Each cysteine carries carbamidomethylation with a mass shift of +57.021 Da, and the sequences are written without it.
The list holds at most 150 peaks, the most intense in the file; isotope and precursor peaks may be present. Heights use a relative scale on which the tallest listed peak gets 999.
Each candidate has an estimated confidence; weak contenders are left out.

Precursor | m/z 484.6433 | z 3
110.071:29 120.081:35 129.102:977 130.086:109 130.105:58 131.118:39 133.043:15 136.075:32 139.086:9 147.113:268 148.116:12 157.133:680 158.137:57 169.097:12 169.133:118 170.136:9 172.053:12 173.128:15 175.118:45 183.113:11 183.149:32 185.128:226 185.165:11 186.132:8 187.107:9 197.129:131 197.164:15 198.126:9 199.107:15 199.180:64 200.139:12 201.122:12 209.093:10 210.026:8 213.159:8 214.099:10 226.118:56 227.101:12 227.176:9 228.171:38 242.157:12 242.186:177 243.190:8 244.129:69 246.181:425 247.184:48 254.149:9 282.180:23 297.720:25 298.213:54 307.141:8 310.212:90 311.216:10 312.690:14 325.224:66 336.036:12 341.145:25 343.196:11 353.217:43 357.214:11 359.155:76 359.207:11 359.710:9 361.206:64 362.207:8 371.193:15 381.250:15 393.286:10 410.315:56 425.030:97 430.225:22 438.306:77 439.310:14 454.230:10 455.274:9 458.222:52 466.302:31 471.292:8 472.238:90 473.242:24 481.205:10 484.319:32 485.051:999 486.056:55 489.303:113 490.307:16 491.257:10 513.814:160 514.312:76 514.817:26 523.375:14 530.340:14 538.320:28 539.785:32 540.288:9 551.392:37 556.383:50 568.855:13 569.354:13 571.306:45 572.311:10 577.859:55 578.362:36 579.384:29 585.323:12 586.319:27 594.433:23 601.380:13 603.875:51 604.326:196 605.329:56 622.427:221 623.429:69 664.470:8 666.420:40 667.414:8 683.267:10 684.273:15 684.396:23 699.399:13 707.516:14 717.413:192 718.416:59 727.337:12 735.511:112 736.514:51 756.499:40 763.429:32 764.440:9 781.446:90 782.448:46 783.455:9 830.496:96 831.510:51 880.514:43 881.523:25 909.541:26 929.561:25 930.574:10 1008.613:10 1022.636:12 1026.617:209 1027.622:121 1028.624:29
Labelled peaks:
147.113,y1 +K
246.181,y2 +V
361.206,y3 +D
489.303,y4 +K
604.326,y5 +D
717.413,y6 +I
359.207,y6(2+)
830.496,y7 +I
929.561,y8 +V
1026.617,y9 +P
513.814,y9(2+)
577.859,y10(2+) +K
185.128,b2 +AI
298.213,b3 +I
622.427,b6 +KPV
735.511,b7 +I
603.875,b11(2+)
129.102,y1-H2O
130.086,y1-NH3
228.171,y2-H2O
343.196,y3-H2O
471.292,y4-H2O
586.319,y5-H2O
699.399,y6-H2O
1008.613,y9-H2O
568.855,y10-H2O(2+)
157.133,a2
594.433,a6
707.516,a7
169.133,internal PV-CO
185.165,internal VI-CO
197.129,internal PV
199.180,internal II-CO
213.159,internal VI
227.176,internal II
242.186,internal IK
244.129,internal DK
310.212,internal PVI
325.224,internal KPV
357.214,internal IDK
359.155,internal DKD
438.306,internal IKPV
458.222,internal DKDV
472.238,internal IDKD
538.320,internal PVIID
666.420,internal PVIIDK
130.105,y1-H2O+i
148.116,y1+i
158.137,a2+i
170.136,internal PV-CO+i
186.132,b2+i
243.190,internal IK+i
247.184,y2+i
311.216,internal PVI+i
359.710,y6(2+)+i
362.207,y3+i
439.310,internal IKPV+i
473.242,internal IDKD+i
490.307,y4+i
514.312,y9(2+)+i
514.817,y9(2+)+2i
569.354,y10-H2O(2+)+i
578.362,y10(2+)+i
605.329,y5+i
623.429,b6+i
718.416,y6+i
736.514,b7+i
1027.622,y9+i
1028.624,y9+2i
Match: AIIKPVIIDKDVK [99%]
Chemical formula: C68H122N16O18 | Bonds covered: 11 of 12 | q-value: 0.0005 | Observed mass: 1450.908 Da

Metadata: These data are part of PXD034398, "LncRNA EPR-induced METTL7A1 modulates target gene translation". The sample was sourced from Mus musculus. Proteins were proteolysed with trypsin. The instrument was Q Exactive.